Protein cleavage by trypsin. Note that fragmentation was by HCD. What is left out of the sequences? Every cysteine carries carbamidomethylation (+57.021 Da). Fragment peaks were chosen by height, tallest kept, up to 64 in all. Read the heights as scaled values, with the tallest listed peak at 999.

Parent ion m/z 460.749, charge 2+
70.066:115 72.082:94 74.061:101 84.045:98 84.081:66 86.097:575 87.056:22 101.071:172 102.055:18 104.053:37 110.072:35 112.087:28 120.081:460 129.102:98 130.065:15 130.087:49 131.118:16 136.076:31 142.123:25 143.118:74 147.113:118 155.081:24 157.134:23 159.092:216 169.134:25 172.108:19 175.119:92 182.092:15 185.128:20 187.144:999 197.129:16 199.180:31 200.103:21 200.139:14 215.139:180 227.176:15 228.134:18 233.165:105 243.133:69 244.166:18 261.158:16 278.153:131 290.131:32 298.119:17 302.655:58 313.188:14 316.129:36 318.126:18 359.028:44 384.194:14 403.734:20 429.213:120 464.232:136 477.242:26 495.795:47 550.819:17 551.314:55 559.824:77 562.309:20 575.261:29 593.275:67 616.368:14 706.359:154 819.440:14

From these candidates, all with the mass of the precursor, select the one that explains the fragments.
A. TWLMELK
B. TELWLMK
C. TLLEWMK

Answer: C
Matched b and y ion counts: 2 for A, 3 for B and 7 for C.

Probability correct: 0.99
Labelled peaks: y1 147.113; y2 278.153; y3 464.232; y4 593.275; y5 706.359; y6 819.440; b2 215.139; y1-H2O 129.102; y1-NH3 130.087; y4-H2O 575.261; b2-H2O 197.129; a1 74.061; a2 187.144; internal-LL-CO 199.180; internal-LL 227.176; internal-LE 243.133; internal-WM-CO 290.131; internal-EW-H2O 298.119; internal-EW 316.129; internal-WM 318.126; internal-LEW 429.213; imm. E-H2O 84.045; imm. K-NH3 84.081; imm. L/I 86.097; imm. E 102.055; imm. M 104.053; imm. W 159.092